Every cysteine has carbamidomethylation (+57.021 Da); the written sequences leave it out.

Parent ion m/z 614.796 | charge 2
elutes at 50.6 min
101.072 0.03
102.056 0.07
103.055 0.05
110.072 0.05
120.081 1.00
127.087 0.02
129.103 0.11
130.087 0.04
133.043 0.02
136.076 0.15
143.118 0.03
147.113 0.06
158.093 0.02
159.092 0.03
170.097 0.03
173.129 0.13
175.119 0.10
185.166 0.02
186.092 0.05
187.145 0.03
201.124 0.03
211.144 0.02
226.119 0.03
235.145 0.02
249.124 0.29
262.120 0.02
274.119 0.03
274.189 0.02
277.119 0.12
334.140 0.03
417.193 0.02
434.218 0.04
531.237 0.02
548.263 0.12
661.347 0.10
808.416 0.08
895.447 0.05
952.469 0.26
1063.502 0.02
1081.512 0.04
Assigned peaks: {"imm. E": 102.056, "imm. F": 120.081, "imm. C(cam)": 133.043, "y1-NH3+": 158.093, "y1+": 175.119, "a2+": 249.124, "y2+": 274.189, "b2+": 277.119, "b3+": 334.140, "y3-NH3+": 417.193, "y3+": 434.218, "y4-NH3+": 531.237, "y4+": 548.263, "y5+": 661.347, "y6+": 808.416, "y7+": 895.447, "y8+": 952.469, "y9-H2O+": 1063.502, "y9+": 1081.512}
Proposed peptide: FEGSFLNCVR (firm)
Molecular formula: C54H81N15O16S | Matched intensity: 71% | Neutral mass: 1227.577 Da | Stretches of unproven order: none

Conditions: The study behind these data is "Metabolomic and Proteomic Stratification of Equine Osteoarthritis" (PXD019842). Source organism: Equus caballus. Conditions of this sample: material: synovial fluid; extract: ProteoMiner depleted. Proteolytic enzyme: trypsin. Instrument of acquisition: Q Exactive.